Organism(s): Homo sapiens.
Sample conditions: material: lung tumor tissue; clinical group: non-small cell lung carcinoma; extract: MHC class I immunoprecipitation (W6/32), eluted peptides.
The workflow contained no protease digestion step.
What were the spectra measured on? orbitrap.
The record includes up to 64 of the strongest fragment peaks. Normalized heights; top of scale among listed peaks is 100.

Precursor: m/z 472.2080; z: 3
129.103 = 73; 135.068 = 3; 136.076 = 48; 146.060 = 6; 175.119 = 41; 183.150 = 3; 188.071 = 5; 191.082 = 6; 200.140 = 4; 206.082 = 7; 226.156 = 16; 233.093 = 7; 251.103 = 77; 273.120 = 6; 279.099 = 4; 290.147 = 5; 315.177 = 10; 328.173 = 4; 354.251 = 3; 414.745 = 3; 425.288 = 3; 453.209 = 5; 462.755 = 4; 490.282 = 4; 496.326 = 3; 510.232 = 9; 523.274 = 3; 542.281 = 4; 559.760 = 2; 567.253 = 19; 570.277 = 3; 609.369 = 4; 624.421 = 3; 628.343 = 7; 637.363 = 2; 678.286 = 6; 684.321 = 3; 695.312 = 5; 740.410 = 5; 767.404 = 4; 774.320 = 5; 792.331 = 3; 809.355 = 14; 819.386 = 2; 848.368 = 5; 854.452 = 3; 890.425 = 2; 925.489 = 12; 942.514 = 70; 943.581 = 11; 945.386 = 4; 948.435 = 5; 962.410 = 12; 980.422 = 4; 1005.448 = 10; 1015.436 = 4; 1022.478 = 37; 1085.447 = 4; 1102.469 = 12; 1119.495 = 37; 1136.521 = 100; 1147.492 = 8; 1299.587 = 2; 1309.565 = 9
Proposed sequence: DYNGRNQGGYDR (near certain, 99%)
Mods: none
Elemental formula: C57H83N21O22
Theoretical neutral mass: 1413.6022 Da
Mass error: +0.0 ppm
Share of listed intensity explained: 57%
Bonds covered: 10 of 11
Source protein: RNA-binding protein 3 (RBM3, P98179)
Residues: 134-145
Residues the ladder does not order: G4-R5
Fragment assignments:
mz,ion
1136.521,y10
251.103,a2
136.076,imm Y
175.119,y1
1022.478,y9
1119.495,y10-NH3
567.253,y5
809.355,y7
962.410,b9
1005.448,y9-NH3
510.232,y4
678.286,y6-NH3
273.120,y2-NH3
948.435,y8-NH3
453.209,y3
848.368,b7
290.147,y2
695.312,y6
328.173,internal-NGR
279.099,b2
945.386,b9-NH3
792.331,y7-NH3
559.760,y10-H2O(2+)
1299.587,y11